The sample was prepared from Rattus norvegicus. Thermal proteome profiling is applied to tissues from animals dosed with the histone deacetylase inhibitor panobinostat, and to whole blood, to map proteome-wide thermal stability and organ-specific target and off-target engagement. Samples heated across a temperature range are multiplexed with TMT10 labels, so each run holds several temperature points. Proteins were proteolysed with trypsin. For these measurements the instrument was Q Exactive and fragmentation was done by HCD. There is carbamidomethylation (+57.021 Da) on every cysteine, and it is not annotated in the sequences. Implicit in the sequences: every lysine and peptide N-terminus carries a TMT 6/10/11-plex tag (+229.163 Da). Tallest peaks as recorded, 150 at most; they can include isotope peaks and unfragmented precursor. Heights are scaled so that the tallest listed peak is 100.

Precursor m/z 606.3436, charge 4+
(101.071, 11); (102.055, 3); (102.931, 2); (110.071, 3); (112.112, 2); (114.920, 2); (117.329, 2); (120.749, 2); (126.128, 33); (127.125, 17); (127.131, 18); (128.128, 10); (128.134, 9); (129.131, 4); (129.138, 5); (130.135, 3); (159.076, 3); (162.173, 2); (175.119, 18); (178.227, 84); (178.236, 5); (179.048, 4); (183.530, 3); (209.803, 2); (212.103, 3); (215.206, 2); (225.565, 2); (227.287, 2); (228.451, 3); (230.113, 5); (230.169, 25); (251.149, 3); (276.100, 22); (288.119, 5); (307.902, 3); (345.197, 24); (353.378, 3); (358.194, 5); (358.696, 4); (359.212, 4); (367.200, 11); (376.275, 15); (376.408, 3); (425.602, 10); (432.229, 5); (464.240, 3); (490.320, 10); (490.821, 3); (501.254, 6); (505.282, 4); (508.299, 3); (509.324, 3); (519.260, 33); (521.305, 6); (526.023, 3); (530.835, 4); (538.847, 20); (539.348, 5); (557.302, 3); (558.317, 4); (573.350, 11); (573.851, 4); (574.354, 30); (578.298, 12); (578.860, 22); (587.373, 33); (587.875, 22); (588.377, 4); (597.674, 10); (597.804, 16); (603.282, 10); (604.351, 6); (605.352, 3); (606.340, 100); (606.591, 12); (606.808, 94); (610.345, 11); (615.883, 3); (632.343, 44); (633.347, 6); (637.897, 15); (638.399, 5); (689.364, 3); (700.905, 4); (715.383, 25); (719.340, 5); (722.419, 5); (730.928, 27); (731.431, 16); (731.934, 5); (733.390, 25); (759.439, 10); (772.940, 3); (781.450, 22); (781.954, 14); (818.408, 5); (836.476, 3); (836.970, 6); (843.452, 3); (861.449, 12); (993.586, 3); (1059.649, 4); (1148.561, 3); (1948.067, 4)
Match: N[+0.9840]SSLTQTGETPPPKPPRR - very strong
Elemental formula: C99[13C]8H178N28[15N]2O33; Calculated mass: 2421.3382 Da; Precursor mass error: +2.9 ppm; Explained intensity: 62%; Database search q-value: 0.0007; From protein: Intraflagellar transport 43 (Ift43, A0A8I5ZRK4); Position in protein: 41-58; Measured neutral mass: 2421.345 Da
Ions assigned:
m/z 175.119: y1
m/z 490.320: y6++
m/z 538.847: y7++
m/z 587.373: y8++
m/z 637.897: y9++
m/z 425.602: y9+++
m/z 730.928: y11++
m/z 781.450: y12++
m/z 521.305: y12+++
m/z 597.674: y14+++
m/z 345.197: b1
m/z 432.229: b2
m/z 519.260: b3
m/z 632.343: b4
m/z 733.390: b5
m/z 861.449: b6
m/z 1148.561: b9
m/z 508.299: y4-NH3
m/z 578.860: y8-NH3++
m/z 722.419: y11-NH3++
m/z 772.940: y12-NH3++
m/z 836.476: y13-H2O++
m/z 836.970: y13-NH3++
m/z 501.254: b3-H2O
m/z 715.383: b5-H2O
m/z 604.351: a4
m/z 606.340: p++++
m/z 159.076: int(TG)
m/z 212.103: int(TQ-H2O)
m/z 230.113: int(TQ)
m/z 288.119: int(TGE)
m/z 101.071: imm. Q
m/z 102.055: imm. E
m/z 230.169: tag ion
m/z 126.128: tag reporter
m/z 127.125: tag reporter
m/z 127.131: tag reporter
m/z 128.128: tag reporter
m/z 128.134: tag reporter
m/z 129.131: tag reporter
m/z 129.138: tag reporter
m/z 130.135: tag reporter
m/z 490.821: y6++ isotope
m/z 539.348: y7++ isotope
m/z 587.875: y8++ isotope
m/z 588.377: y8++ 2nd isotope
m/z 605.352: a4 isotope
m/z 606.591: p++++ isotope
m/z 633.347: b4 isotope
m/z 638.399: y9++ isotope
m/z 731.431: y11++ isotope
m/z 731.934: y11++ 2nd isotope
m/z 781.954: y12++ isotope